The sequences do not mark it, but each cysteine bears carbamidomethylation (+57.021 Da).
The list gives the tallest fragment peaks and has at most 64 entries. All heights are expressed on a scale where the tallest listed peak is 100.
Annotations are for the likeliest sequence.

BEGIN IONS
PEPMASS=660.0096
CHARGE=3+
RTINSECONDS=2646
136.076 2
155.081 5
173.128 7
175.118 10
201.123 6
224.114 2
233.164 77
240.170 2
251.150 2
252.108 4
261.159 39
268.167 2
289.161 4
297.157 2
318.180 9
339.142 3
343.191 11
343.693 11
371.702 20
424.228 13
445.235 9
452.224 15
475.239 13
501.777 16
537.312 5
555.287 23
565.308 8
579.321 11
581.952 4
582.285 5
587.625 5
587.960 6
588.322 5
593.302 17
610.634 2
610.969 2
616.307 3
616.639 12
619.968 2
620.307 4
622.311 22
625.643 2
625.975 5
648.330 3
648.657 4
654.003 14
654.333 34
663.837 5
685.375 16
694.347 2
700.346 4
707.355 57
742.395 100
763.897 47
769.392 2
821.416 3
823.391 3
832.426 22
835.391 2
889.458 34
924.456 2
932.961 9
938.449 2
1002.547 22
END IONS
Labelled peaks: y1 = 175.118; y4 = 579.321; y5 = 694.347; y6 = 823.391; y10++ = 663.837; y11++ = 707.355; y12++ = 763.897; y13++ = 832.426; y13+++ = 555.287; y14++ = 889.458; y14+++ = 593.302; y15++ = 932.961; y15+++ = 622.311; b2 = 201.123; b4 = 452.224; b5 = 565.308; b12++ = 700.346; y15-NH3++ = 924.456; b3-H2O = 297.157; a2 = 173.128; a4 = 424.228; a5 = 537.312; parent-H2O+++ = 654.003; parent-NH3+++ = 654.333; SNH internal = 339.142; immonium Y = 136.076
Potential peptides:
- LSNHISSLFREDQIYR - 0.99
PTMs: none | Formula: C87H136N26O27 | Theoretical neutral mass: 1977.0068 Da | Precursor error: +0.1 ppm | Explained intensity: 46% | Bonds covered: 10 of 15 | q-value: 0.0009 | From protein: Glucose-6-phosphate 1-dehydrogenase (G6PD, P11413) | Organism: Homo sapiens | Precursor neutral mass: 1977.007 Da | Residues the ladder does not order: S7-R10, Q13-Y15

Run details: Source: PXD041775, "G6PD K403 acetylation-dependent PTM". Origin (species): Homo sapiens. Experimental condition: strain: HEK293T; material: immunoprecipitated Flag-tagged G6PD (gel band); extract: anti-Flag immunoprecipitation, in-gel tryptic digest. The sample was digested using trypsin. Which instrument and fragmentation? Q Exactive and HCD.